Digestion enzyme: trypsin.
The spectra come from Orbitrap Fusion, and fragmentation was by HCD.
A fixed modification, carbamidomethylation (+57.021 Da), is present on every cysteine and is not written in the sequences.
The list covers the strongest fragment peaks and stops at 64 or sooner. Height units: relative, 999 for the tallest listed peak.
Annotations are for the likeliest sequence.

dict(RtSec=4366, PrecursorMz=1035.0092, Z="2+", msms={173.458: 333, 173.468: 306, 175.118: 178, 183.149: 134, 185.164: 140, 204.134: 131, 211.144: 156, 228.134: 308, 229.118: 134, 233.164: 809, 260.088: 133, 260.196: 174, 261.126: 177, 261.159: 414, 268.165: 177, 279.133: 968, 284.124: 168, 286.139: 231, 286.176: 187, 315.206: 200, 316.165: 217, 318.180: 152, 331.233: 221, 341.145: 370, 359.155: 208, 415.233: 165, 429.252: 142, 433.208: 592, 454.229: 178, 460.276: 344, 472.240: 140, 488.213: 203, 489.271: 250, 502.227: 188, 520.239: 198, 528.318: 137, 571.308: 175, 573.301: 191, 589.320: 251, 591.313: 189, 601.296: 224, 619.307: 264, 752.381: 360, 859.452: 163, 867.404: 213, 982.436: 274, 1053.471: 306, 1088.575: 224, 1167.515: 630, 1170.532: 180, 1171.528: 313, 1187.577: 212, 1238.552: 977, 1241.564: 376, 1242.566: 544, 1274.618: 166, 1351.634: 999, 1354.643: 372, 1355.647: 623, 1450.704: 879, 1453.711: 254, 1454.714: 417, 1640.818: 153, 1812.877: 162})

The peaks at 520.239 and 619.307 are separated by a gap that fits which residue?
The match is valine (V): gap 99.068, residue mass 99.068.

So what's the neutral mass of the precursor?
2068.004 Da = 2 × (m/z − 1.00728).

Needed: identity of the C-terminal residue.
Lysine (K).

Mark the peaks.
y2 = 260.196, y3 = 331.233, y4 = 460.276, y5 = 589.320, y6 = 752.381, y7 = 867.404, y8 = 982.436, y9 = 1053.471, y10 = 1167.515, y11 = 1238.552, y12 = 1351.634, y13 = 1450.704, b2 = 261.159, b3 = 318.180, b4 = 433.208, b5 = 520.239, b6 = 619.307, y5-18 = 571.308, b5-18 = 502.227, b6-18 = 601.296, a2 = 233.164, a6 = 591.313, internal-GDS = 260.088, internal-SVV-18 = 268.165, internal-LGD = 286.139, internal-SVV = 286.176, internal-GDSV = 359.155

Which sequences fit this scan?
{"FLGDSVVLANADDYEEALK": "firm"}